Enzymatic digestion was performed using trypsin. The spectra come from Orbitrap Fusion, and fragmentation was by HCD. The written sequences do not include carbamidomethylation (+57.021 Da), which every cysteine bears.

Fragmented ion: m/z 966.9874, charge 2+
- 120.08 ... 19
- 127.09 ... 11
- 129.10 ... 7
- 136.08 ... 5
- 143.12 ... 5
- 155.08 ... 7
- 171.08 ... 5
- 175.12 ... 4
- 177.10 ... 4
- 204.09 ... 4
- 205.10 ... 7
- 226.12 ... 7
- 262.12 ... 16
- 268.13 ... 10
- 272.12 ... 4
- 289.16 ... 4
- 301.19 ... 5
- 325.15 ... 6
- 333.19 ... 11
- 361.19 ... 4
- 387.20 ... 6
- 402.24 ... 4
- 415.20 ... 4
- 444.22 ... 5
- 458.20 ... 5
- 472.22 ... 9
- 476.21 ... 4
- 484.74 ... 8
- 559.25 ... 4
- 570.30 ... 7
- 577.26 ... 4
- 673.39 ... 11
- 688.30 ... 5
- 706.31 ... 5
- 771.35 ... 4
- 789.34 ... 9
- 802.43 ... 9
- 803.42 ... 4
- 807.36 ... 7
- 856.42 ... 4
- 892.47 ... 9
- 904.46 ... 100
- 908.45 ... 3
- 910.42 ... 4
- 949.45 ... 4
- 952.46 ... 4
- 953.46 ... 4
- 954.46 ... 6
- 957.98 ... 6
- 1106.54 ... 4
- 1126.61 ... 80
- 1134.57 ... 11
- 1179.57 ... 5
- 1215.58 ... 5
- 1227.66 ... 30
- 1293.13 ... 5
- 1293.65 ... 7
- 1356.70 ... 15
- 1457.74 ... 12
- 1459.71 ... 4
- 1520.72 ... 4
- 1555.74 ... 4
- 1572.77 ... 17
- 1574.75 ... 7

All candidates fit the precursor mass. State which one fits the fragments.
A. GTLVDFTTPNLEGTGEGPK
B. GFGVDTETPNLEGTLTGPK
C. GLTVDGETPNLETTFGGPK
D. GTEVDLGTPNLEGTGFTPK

B: GFGVDTETPNLEGTLTGPK. Matched fragment ions of the b and y series: 2 for A, 16 for B, 1 for C and 0 for D.

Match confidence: strong
Explained peaks: 1126.61 -> y11; 1227.66 -> y12; 120.08 -> imm. F; 1572.77 -> y15; 262.12 -> b3; 1356.70 -> y13; 1457.74 -> y14; 333.19 -> a4; 673.39 -> y7; 127.09 -> internal GP-CO; 789.34 -> b8-H2O; 802.43 -> y8; 155.08 -> internal GP; 129.10 -> y1-H2O; 807.36 -> b8; 205.10 -> b2; 957.98 -> precursor-H2O^2+; 301.19 -> y3; 458.20 -> b5-H2O; 706.31 -> b7; 688.30 -> b7-H2O; 476.21 -> b5; 361.19 -> b4; 559.25 -> b6-H2O; 177.10 -> a2; 577.26 -> b6; 856.42 -> y17-NH3^2+; 1555.74 -> y15-NH3; 402.24 -> y4; 272.12 -> internal GVD